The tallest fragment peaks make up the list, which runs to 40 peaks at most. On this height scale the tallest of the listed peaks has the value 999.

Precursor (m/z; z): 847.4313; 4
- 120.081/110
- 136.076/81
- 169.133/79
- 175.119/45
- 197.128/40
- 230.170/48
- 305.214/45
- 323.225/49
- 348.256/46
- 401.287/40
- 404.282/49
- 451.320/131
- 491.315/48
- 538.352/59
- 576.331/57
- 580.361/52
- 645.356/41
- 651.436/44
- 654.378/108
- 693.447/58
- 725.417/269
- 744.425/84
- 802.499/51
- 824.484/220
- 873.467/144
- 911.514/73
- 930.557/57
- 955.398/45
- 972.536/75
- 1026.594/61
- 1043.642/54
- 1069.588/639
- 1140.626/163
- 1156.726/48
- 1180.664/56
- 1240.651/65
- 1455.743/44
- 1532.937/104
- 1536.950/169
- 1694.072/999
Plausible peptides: {"(+304.21)-SVYAVSSNQNTAYNGTDGLAPVEVEDLLR": "98%"}
Elemental formula: C140[13C]7H233N37[15N]2O52
Mass error: -0.0 ppm
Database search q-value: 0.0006
Protein match: Palmdelphin (Palmd, Q4KM62)
Protein positions: 215-243
Species: Rattus norvegicus
Order not fixed by the main ion series: S1-V2, S7-Q9, N10-T11, A12-L19, E25-D26
Peak labels: 175.119 -> y1, 401.287 -> y3, 645.356 -> y5, 744.425 -> y6, 873.467 -> y7, 972.536 -> y8, 1069.588 -> y9, 1140.626 -> y10, 491.315 -> b2, 654.378 -> b3, 725.417 -> b4, 824.484 -> b5, 911.514 -> b6, 1240.651 -> b9, 1455.743 -> b11, 169.133 -> PV-28 internal, 197.128 -> PV internal, 136.076 -> immonium Y, 305.214 -> intact tag
Probable second peptide in the scan: (+304.21)-VGDIIQIISK(+304.21) (2+), giving 451.320 -> y1, 538.352 -> y2, 576.331 -> b3, 651.436 -> y3, 802.499 -> b5, 930.557 -> b6, 1043.642 -> b7, 1156.726 -> b8

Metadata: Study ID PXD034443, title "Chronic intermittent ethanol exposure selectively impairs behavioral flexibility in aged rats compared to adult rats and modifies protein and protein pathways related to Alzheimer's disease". Sample species: Rattus norvegicus. Conditions of this sample: material: hippocampus; time: aged (70 weeks old at start); tmt mix: ethanol gavage and water gavage rats; fraction: 19. The peptides result from digestion with trypsin. The experiment used Q Exactive HF as its mass spectrometer.